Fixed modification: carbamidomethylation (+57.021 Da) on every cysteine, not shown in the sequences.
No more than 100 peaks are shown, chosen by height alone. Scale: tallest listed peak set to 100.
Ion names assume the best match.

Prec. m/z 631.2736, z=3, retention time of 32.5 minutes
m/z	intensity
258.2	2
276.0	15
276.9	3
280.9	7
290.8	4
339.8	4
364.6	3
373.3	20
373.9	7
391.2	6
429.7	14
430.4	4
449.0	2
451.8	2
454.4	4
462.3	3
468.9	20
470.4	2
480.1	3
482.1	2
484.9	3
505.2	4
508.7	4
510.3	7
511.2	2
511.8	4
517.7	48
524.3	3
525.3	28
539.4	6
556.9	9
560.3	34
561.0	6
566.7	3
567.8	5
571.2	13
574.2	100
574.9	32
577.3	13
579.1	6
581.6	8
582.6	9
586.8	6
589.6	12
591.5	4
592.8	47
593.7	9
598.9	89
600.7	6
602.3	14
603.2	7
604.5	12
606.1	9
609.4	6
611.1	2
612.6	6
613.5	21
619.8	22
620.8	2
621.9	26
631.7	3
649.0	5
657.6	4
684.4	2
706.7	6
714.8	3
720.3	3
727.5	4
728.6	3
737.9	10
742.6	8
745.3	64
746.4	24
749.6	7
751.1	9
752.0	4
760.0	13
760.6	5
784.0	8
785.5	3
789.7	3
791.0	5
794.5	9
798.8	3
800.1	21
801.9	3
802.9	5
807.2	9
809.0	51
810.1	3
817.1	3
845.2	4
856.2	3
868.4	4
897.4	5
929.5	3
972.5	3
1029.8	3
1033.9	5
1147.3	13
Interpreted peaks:
  276.0 y2+ +TR
  391.2 y3+ +D
  745.3 y7+
  429.7 y8++ +L
  972.5 y9+ +N
  480.1 b3+ +RRS[Phospho]
  517.7 b8++
  1147.3 b9+ +L
  574.2 b9++
  751.1 b13++
  809.0 b14++ +D
  845.2 b6-H2O+
  525.3 b9-H3PO4++
  760.0 b14-H3PO4++
  373.3 y7++ or y3-H2O+
  468.9 b8-H3PO4++ or b13-H3PO4+++
  598.9 parent-H3PO4+++
  746.4 y7+ isotope
Matches:
1) RRS[Phospho]ES[Phospho]SGNLPSVADTR (prob. 0.65)
2) RRS[Phospho]ESS[Phospho]GNLPSVADTR (prob. 0.25)
3) RRSES[Phospho]S[Phospho]GNLPSVADTR (prob. 0.10)
The peaks do not settle the modification site.
Species: Mus musculus

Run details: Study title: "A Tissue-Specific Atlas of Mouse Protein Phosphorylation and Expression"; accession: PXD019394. organism=Mus musculus. The sample: run type: fraction series; material: testis; extract: phosphopeptides, SCX-IMAC enrichment; fraction: 12. The protease used was trypsin. How were the spectra acquired? On LTQ Orbitrap, using CID. Expect fragment mass errors of up to 0.5 m/z.